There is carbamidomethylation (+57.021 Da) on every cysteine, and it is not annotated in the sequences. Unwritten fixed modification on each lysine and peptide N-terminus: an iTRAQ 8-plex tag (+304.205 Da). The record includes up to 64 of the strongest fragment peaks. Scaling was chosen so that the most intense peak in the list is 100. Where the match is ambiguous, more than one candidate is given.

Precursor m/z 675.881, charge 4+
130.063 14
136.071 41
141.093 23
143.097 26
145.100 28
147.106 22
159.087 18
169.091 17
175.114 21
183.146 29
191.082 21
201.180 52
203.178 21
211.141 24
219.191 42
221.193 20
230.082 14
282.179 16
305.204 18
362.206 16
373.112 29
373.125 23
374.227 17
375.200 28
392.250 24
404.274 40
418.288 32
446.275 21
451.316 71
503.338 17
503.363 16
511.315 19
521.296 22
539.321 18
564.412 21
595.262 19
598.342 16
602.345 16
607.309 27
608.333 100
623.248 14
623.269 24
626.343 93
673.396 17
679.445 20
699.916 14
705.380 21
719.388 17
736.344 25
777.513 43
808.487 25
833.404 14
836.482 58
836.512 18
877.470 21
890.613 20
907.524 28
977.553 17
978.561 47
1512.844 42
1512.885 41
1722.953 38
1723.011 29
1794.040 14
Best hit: SFSPLAAPLPCDLHIVNLK
Posterior probability: 0.99
PTMs: only the fixed ones
Chemical formula: C110[13C]14H202N30[15N]2O32S
Calculated mass: 2699.5294 Da
Intensity explained: 42%
Bonds covered: 11 of 18
Observed mass: 2699.495 Da
Residues whose order the peaks leave open: P4-L5, P8-L9, P10-H14, V16-N17
Peak identities:
m/z 392.25: b1
m/z 451.32: y1
m/z 511.32: a2
m/z 521.30: b2-H2O
m/z 539.32: b2
m/z 564.41: y2
m/z 598.34: a3
m/z 608.33: b3-H2O
m/z 626.34: b3
m/z 705.38: b4-H2O
m/z 736.34: internal-PCDLHI
m/z 777.51: y4
m/z 808.49: a5
m/z 836.48: b5
m/z 890.61: y5
m/z 907.52: b6
m/z 978.56: b7
m/z 1512.84: y10
m/z 1723.01: y12
m/z 1794.04: y13

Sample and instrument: The material is from Arachis hypogaea. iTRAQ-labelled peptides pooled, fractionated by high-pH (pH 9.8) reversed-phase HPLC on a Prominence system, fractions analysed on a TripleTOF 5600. Conditions of this sample: run type: fraction series; material: shell; extract: high-pH reversed-phase peptide fraction; itraq channels: mixed treatment conditions. The proteins had been digested by trypsin. Acquired on TripleTOF 5600.